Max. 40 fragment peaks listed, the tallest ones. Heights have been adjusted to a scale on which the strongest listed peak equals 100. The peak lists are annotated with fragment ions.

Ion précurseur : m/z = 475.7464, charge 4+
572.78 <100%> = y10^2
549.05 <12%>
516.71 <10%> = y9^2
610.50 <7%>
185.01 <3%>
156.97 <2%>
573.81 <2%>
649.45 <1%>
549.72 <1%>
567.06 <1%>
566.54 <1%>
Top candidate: ELAEIEAIQESLQPSDK (60%)
Measured neutral mass: 1898.956 Da

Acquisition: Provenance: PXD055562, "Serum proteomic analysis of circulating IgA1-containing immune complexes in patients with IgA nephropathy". The origin of the sample is Homo sapiens. The sample: material: blood serum; extract: polymeric IgA1 fraction. The protease used was trypsin. For these measurements the instrument was LTQ Orbitrap Velos. Fragment masses are of low resolution, good to about 0.5 m/z.